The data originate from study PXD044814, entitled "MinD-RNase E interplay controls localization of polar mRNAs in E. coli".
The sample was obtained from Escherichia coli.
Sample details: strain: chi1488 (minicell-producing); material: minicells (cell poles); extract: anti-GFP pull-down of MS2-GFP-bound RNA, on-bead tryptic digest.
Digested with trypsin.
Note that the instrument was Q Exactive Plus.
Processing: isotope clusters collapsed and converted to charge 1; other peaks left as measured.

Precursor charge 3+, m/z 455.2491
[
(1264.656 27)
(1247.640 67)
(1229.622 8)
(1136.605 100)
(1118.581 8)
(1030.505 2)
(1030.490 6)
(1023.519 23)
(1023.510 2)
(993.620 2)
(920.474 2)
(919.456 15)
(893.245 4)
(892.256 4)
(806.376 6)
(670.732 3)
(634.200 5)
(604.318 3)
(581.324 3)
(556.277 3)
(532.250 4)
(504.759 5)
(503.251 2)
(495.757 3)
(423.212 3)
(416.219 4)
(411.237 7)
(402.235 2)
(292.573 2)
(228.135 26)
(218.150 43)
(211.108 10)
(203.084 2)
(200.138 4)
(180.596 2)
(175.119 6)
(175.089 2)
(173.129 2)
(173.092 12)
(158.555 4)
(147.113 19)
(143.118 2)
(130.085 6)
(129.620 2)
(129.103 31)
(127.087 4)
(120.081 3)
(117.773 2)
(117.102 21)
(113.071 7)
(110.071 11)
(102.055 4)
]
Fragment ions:
y1	147.113
y2	218.150
y7(2+)	411.237
y9	1023.519
y10	1136.605
y11	1264.656
b2	228.135
y1-18	129.103
y1-17	130.085
y7-18(2+)	402.235
y8-17	919.456
y9-18(2+)	503.251
y10-18	1118.581
y11-17	1247.640
b2-17	211.108
a2	200.138
immonium F	120.081
Peptide call: VQLSDGRKFDAK, 0.99
Mods: none
Mass error: -0.1 ppm
Share of listed intensity explained: 71%
Cleavages seen: 6 of 11
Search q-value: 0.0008
Precursor neutral mass: 1362.725 Da
Order not shown by the fragments: S4-D5, G6-D10